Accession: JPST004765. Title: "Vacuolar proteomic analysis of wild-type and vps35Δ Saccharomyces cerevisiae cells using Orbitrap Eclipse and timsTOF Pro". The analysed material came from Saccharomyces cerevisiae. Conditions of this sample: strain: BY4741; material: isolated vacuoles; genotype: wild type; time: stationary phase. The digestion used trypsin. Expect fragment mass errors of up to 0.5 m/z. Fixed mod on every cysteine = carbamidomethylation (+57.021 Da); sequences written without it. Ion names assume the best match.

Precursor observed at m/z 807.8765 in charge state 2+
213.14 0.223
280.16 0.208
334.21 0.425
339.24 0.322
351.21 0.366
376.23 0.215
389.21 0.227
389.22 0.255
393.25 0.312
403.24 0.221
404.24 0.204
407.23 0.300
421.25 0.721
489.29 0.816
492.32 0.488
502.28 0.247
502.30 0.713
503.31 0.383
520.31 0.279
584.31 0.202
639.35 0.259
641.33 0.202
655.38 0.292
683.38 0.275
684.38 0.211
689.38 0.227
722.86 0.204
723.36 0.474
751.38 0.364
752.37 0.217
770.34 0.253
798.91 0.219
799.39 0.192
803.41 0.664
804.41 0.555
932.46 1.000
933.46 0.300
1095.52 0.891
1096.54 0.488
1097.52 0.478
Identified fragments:
932.46 y8
1095.52 y9
489.29 y4
421.25 b4
502.30 b5-H2O
803.41 y7
492.32 a5
1096.54 y9 iso1
334.21 b3
751.38 y13 2+
393.25 a4 or y7-H2O 2+
933.46 y8 iso1
655.38 a6
520.31 b5
683.38 b6
213.14 y2
403.24 b4-H2O
798.91 prec-H2O 2+
722.86 y12 2+
641.33 y11 2+
Best hit: LGYSVYEDAQYIGH
Estimated confidence: 99%
Calculated monoisotopic mass: 1613.7362 Da; Explained intensity: 61%; Bond coverage: 9 of 13; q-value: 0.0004; Protein match: Uncharacterized protein YNR034W-A (YNR034W-A, Q3E841); Location: 55-68; Protein's organism: Saccharomyces cerevisiae; Measured neutral mass: 1613.738 Da